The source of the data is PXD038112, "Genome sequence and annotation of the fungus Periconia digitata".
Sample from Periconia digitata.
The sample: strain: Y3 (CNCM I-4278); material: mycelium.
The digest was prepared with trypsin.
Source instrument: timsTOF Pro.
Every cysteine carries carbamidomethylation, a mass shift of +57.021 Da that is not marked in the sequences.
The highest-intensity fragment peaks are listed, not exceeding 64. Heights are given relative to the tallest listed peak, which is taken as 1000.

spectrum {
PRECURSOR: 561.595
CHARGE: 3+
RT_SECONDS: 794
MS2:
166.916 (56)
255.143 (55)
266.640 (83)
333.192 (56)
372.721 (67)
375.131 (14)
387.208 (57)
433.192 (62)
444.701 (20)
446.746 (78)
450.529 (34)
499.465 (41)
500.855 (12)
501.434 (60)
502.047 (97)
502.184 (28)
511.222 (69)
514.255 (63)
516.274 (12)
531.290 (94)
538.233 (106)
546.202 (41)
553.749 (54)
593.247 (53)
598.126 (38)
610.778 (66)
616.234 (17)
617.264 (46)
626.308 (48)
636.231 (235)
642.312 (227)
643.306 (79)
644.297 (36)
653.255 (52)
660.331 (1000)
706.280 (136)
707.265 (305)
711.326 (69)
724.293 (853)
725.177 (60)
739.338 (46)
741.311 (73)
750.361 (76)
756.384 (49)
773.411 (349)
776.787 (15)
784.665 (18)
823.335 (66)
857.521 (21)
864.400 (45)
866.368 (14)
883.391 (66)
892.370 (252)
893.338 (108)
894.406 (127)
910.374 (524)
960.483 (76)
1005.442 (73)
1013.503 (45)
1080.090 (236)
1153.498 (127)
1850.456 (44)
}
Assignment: QHTNGDAWLEAQGQK (probable)
Molecular formula: C71H107N23O25 | Monoisotopic mass: 1681.7808 Da | Backbone bonds with an ion: 6 of 14 | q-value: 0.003 | Protein's organism: Periconia digitata | Observed mass: 1681.763 Da | Cleavage: one end was not made by the enzyme | Residues whose order the peaks leave open: Q1-G5, A11-K15
Fragment annotation: 660.331 is y6, 724.293 is b7, 910.374 is b8, 773.411 is y7, 707.265 is b7-NH3, 892.370 is b8-H2O, 636.231 is b6-NH3, 642.312 is y6-H2O, 706.280 is b7-H2O, 893.338 is b8-NH3, 538.233 is b5, 531.290 is y5, 643.306 is y6-NH3, 1005.442 is b9-H2O, 514.255 is y5-NH3, 387.208 is y7 2+, 653.255 is b6, 756.384 is y7-NH3, 1013.503 is y9-NH3